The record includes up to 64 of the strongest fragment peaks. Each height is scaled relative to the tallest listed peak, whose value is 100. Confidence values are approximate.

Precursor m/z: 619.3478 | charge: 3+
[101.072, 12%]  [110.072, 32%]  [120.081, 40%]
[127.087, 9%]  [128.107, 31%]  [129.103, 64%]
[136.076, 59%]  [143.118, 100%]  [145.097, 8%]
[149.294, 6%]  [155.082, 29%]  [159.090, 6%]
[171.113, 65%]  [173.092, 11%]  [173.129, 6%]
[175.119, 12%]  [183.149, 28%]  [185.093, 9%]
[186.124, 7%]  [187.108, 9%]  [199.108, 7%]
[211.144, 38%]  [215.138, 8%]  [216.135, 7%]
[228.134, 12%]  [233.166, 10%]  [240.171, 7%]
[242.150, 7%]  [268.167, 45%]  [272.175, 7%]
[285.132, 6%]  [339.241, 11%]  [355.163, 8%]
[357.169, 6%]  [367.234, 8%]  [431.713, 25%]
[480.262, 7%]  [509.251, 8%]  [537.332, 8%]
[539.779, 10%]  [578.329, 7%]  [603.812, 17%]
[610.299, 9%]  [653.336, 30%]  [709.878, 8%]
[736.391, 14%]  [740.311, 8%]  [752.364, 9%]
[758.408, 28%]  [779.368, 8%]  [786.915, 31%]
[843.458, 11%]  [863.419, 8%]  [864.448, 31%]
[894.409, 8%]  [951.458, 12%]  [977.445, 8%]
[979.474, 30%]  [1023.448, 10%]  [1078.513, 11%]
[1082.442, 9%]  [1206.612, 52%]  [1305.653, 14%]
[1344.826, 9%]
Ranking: none found
Precursor neutral mass: 1855.022 Da

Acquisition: Taxonomy: Homo sapiens. Conditions of this sample: run type: fraction series; material: kidney cortex biopsy, pooled; fraction: gel slice 13. Peptides were produced with trypsin as the protease. MS/MS acquired on Q Exactive HF.